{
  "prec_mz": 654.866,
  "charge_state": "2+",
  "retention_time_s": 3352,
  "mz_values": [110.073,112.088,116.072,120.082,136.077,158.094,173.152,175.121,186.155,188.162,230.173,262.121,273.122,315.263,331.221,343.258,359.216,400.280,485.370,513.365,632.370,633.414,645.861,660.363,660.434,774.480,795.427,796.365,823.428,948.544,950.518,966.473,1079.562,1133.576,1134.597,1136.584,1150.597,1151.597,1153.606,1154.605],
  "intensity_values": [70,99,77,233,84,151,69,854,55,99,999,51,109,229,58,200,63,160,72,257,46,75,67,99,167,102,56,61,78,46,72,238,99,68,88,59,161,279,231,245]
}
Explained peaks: y1 +R 175.121 | y7 796.365 | y9 +GL 966.473 | b1 +(tmt)-I 343.258 | b2 +G 400.280 | b3 +L 513.365 | b4 +F 660.434 | b5 +N 774.480 | b7 +SS 948.544 | y1-NH3 158.094 | y2-NH3 273.122 | a1 315.263 | a3 485.370 | precursor-H2O++ 645.861 | internal FN 262.121 | immonium R-NH3 112.088 | immonium F 120.082 | whole tag 230.173
Likeliest peptide: (tmt)-IGLFNSSADR (confidence 99%)
Elemental formula: C54[13C]4H94N15[15N]O18 | Theoretical neutral mass: 1307.7037 Da | Bond coverage: 7 of 9 | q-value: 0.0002 | Protein match: Glycogen [starch] synthase, muscle (Gys1, Q9Z1E4) | Protein positions: 463-472

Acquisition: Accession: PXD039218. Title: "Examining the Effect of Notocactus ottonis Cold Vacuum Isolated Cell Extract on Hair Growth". Sample details: organism: Mus musculus; material: skin; treatment: vehicle (propylene glycol, ethanol, water); time: 1 week; fraction: 4. Digestion: trypsin. The instrument was Q Exactive, and the fragmentation method was HCD.